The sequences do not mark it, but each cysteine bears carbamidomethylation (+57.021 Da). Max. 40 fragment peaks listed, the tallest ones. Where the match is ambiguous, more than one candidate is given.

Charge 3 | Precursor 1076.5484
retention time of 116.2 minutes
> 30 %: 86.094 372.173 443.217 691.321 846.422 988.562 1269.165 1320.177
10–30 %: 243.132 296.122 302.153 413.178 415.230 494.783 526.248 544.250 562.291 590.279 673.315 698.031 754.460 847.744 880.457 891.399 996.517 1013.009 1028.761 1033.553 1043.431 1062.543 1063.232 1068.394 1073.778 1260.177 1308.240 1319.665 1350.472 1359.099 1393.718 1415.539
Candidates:
1. LEEAFTPFGISDWNSLFWVPHPGGAAILR: 0.90
Formula: C154H219N37O40
Precursor mass error: -0.2 ppm
Explained intensity: 52%
Peptide ends: one end was not made by the enzyme
Order taken from the database: L1-E2, P7-V19, P20-H21, P22-R29
Labelled peaks:
1269.165 y23^2+
691.321 b6
988.562 y10
1320.177 y24^2+ 13C
86.094 L/I immonium
443.217 b4
372.173 b3
243.132 b2
494.783 y10^2+
1319.665 y24^2+
673.315 b6-H2O
1260.177 y23-H2O^2+
590.279 b5
415.230 int PFGI
754.460 y8

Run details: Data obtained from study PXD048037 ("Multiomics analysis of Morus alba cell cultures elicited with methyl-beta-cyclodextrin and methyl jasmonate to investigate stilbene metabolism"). Taxon: Morus alba. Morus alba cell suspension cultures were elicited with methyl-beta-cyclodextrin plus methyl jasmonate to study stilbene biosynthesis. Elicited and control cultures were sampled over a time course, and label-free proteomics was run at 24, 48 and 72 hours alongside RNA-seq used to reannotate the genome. The sample: material: suspension culture cells; extract: total protein, phenol extraction, tryptic digest; time: 72 h. The digesting enzyme was trypsin. Measured on 6550 iFunnel Q-TOF LC/MS (CID).